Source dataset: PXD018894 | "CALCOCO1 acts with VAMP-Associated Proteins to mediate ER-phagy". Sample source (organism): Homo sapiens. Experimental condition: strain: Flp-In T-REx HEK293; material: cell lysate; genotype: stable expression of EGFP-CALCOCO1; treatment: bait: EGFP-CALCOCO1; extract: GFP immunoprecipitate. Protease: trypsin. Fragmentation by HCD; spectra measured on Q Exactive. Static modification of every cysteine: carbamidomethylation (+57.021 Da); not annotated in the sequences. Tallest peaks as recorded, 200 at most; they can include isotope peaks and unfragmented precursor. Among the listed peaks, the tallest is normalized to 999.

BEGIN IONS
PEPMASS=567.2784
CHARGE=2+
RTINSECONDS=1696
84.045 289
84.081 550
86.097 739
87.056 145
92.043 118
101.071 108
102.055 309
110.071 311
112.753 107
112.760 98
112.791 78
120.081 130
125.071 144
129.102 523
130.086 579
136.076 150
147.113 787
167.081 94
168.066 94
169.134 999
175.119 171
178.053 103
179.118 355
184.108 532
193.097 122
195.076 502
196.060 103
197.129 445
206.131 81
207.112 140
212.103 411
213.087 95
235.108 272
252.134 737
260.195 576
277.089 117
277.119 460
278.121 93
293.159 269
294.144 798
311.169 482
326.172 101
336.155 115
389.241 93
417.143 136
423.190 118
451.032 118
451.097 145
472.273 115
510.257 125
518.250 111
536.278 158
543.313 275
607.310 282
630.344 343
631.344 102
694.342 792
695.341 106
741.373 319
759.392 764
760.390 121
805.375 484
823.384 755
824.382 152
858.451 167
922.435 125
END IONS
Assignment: NPVESAM[+15.9949]ELK
Confidence in the match: firm
Modified residues: oxidation on M7
Molecular formula: C47H80N12O18S
Mass error: -1.0 ppm
Species: Homo sapiens
Measured neutral mass: 1132.542 Da
Order not fixed by the main ion series: none
Ions assigned: 147.113 [y(1)], 260.195 [y(2)], 389.241 [y(3)], 536.278 [y(4)], 607.310 [y(5)], 694.342 [y(6)], 823.384 [y(7)], 510.257 [y(9)^2], 212.103 [b(2)], 311.169 [b(3)], 129.102 [y(1)-18], 130.086 [y(1)-17], 472.273 [y(4)-64], 543.313 [y(5)-64], 630.344 [y(6)-64], 805.375 [y(7)-18], 858.451 [y(8)-64], 195.076 [b(2)-17], 293.159 [b(3)-18], 294.144 [b(3)-17], 423.190 [b(4)-17], 87.056 [a(1)], 184.108 [a(2)], 169.134 [int. PV-28], 197.129 [int. PV], 326.172 [int. PVE], 84.045 [immonium E-18], 84.081 [immonium K-17], 86.097 [immonium L/I], 102.055 [immonium E], 631.344 [y(6)-64 M+1], 695.341 [y(6) M+1], 824.382 [y(7) M+1]